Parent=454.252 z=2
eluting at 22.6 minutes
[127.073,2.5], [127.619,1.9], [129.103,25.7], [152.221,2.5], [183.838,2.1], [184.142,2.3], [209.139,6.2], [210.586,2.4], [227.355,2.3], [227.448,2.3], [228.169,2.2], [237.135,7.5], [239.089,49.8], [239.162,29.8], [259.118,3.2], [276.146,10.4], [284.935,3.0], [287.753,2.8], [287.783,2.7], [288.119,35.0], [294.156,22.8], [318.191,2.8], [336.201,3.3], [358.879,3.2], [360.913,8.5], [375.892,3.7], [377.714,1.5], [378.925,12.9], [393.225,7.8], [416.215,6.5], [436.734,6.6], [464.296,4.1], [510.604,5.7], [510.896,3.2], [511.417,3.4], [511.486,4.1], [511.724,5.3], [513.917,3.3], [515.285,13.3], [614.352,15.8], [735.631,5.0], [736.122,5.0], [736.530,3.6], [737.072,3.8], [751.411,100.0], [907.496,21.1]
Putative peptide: GVHVVKPGD
ID confidence: firm, 99%
PTMs: none | Elemental formula: C40H66N12O12 | Explained intensity: 60% | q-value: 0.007 | From protein: Immunoglobulin G-binding protein A (spa, P38507) | Protein's organism: Staphylococcus aureus | Residues the ladder does not order: G1-V2, P7-D9
Interpreted peaks: 751.41 [y7+] | 288.12 [y3+] | 129.10 [a2+] | 294.16 [b3+] | 907.50 [p+] | 614.35 [y6+] | 515.29 [y5+] | 276.15 [b3-H2O+] | 393.23 [b4+] | 237.14 [internal VH] | 416.22 [y4+] | 209.14 [internal VH-CO] | 464.30 [internal HVVK] | 336.20 [internal VHV] | 228.17 [internal VK]

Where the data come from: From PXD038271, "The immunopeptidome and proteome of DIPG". Taxon: Homo sapiens. No protease was used to prepare these peptides.